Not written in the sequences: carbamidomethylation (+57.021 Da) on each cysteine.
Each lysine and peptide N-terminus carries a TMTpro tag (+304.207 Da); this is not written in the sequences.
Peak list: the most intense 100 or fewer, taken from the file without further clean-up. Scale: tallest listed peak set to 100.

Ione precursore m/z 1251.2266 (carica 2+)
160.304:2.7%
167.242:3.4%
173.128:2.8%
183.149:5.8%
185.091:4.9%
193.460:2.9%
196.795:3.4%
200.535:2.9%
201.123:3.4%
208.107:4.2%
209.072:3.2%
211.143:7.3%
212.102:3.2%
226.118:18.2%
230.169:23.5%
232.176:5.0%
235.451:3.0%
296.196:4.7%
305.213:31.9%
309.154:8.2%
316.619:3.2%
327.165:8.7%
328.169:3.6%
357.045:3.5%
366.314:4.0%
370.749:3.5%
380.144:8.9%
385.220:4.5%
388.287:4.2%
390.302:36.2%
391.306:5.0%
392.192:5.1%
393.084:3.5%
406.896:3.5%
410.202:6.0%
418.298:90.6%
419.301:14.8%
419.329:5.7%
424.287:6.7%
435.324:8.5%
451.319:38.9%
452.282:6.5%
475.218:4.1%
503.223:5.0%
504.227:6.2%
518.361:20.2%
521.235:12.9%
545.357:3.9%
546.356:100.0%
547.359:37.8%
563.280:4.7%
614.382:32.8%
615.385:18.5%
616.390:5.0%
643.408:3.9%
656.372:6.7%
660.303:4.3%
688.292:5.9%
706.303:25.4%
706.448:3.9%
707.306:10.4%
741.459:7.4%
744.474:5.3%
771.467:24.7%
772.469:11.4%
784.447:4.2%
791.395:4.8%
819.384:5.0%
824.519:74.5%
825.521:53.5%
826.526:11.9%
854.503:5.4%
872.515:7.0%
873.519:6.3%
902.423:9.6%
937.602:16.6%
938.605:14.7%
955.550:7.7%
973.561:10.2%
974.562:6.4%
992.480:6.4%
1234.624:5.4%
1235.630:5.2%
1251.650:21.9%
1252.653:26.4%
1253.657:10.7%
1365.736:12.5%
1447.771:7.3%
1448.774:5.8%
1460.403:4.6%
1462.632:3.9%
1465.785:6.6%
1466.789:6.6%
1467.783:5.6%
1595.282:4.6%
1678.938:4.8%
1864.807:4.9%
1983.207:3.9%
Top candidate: LQPQTTYDITVLPIYK
Posterior probability: 0.99
Bond coverage: 11 of 15
Taxon: Homo sapiens
Precursor neutral mass: 2500.439 Da
Fragment ions: 451.319 is y1, 614.382 is y2, 824.519 is y4, 937.602 is y5, 418.298 is b1, 546.356 is b2, 643.408 is b3, 771.467 is b4, 872.515 is b5, 973.561 is b6, 1465.785 is b10, 854.503 is b5-H2O, 955.550 is b6-H2O, 1234.624 is b8-NH3, 1447.771 is b10-H2O, 390.302 is a1, 518.361 is a2, 173.128 is int. TV-CO, 183.149 is int. LP-CO, 201.123 is int. TV, 211.143 is int. LP, 226.118 is int. QP, 309.154 is int. PQT-H2O, 327.165 is int. PQT, 380.144 is int. TYD, 706.303 is int. PQTTYD, 305.213 is tag ion, 328.169 is int. PQT isotope, 391.306 is a1 isotope, 419.301 is b1 isotope, 547.359 is b2 isotope, 615.385 is y2 isotope, 616.390 is y2 2nd isotope, 707.306 is int. PQTTYD isotope, 772.469 is b4 isotope, 825.521 is y4 isotope, 826.526 is y4 2nd isotope, 873.519 is b5 isotope, 938.605 is y5 isotope, 974.562 is b6 isotope, 1235.630 is b8-NH3 isotope, 1448.774 is b10-H2O isotope, 1466.789 is b10 isotope, 1467.783 is b10 2nd isotope

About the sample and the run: Origin (species): Homo sapiens. Experimental condition: strain: IMR-90; material: lung fibroblast culture supernatant (secretome); method: TMT multiplexed, Orbitrap Fusion Lumos; extract: tryptic peptides. The proteins were cleaved with trypsin.